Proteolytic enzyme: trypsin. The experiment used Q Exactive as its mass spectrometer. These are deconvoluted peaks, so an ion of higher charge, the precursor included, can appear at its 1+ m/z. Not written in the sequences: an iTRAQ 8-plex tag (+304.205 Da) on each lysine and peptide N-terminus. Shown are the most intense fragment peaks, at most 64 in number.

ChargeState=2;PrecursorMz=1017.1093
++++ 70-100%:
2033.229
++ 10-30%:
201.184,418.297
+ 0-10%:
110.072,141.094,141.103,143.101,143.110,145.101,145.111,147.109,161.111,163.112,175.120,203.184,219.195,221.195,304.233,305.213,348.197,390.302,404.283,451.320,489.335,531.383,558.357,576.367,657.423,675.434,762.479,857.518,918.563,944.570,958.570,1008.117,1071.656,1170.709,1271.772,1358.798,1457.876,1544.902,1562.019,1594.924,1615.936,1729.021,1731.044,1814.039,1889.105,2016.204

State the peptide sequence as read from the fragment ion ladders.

Precursor: m/z 1017.1093; charge: 2+; neutral mass: 2032.204 Da.

y ions in order from the C-terminus, measured from water plus a proton (19.018):
y1 175.120: +156.102 = R
y ion 857.518: +682.398 = unidentified residues
y ion 958.570: +101.052 = T
y ion 1071.656: +113.086 = L/I
y ion 1170.709: +99.053 = V
y ion 1271.772: +101.063 = T
y ion 1358.798: +87.026 = S
y ion 1457.876: +99.078 = V
y ion 1544.902: +87.026 = S
y ion 1615.936: +71.034 = A
Beyond the last y ion, up to the whole peptide (MH+): 417.28 = L/I with the terminal +304.21

The b-ion series, read from the N-terminus, with a start of 1.007 (one proton):
b1 418.297: +417.290 = L/I with the terminal +304.21
b2 489.335: +71.038 = A
b3 576.367: +87.032 = S
b4 675.434: +99.067 = V
b5 762.479: +87.045 = S

Together the steps give LASVSTVLT[682.398 Da]R, with each open stretch written as its mass. L = Leu or Ile.

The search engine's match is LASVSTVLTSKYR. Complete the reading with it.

- SK(itraq8)Y: calculated 682.396, observed 682.398
The peptide's calculated mass is 2032.214 Da.

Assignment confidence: 99%
Annotation:
- 175.120: y1
- 305.213: tag ion
- 390.302: a1
- 418.297: b1
- 489.335: b2
- 558.357: b3-H2O
- 576.367: b3
- 657.423: b4-H2O
- 675.434: b4
- 762.479: b5
- 857.518: y4
- 944.570: b7-H2O
- 958.570: y5
- 1008.117: precursor-H2O++
- 1071.656: y6
- 1170.709: y7
- 1271.772: y8
- 1358.798: y9
- 1457.876: y10
- 1544.902: y11
- 1615.936: y12
- 2033.229: precursor